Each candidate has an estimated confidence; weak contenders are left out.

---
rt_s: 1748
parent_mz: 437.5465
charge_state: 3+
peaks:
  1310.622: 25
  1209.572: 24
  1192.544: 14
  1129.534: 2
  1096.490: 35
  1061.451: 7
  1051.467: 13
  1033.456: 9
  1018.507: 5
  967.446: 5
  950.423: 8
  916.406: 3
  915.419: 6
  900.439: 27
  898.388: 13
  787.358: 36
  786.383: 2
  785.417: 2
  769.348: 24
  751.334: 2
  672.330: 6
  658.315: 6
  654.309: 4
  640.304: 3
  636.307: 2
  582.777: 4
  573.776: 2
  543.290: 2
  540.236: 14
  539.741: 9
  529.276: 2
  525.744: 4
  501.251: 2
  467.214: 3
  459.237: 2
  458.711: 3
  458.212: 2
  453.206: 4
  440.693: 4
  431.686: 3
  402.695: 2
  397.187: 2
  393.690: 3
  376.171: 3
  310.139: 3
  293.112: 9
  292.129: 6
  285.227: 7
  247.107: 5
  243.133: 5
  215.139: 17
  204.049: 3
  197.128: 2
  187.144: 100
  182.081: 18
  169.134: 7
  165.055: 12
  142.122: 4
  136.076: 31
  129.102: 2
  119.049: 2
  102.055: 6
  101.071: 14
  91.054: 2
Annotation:
mz,ion
182.081,y1 +Y
310.139,y2 +Q
967.446,y7
1096.490,y8 +E
1209.572,y9 +L
215.139,b2 +TL
501.251,b8++
292.129,y2-H2O
293.112,y2-NH3
950.423,y7-NH3
539.741,y8-H2O++
540.236,y8-NH3++
1192.544,y9-NH3
197.128,b2-H2O
187.144,a2
1310.622,parent
243.133,internal-LE
529.276,internal-RKED
543.290,internal-EERK
101.071,Imm-Q
102.055,Imm-E
136.076,Imm-Y
Suggested sequence: TLEERKEDQY (prob. 99%)
Elemental formula: C55H87N15O22
Theoretical neutral mass: 1309.6150 Da
Mass error: +2.0 ppm
Bonds covered: 5 of 9
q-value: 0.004
Source protein: Biliverdin reductase A (BLVRA, P53004)
Taxon: Homo sapiens
Measured neutral mass: 1309.618 Da
Stretches of unproven order: E4-D8

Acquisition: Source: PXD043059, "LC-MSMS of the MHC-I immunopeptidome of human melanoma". In terms of species, the sample is from Homo sapiens. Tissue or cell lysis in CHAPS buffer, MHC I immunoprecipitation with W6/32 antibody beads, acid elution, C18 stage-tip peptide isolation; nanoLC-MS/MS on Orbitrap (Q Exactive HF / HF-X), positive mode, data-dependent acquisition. Experimental condition: extract: MHC class I immunoprecipitated peptides. These are peptides measured without any protease digest.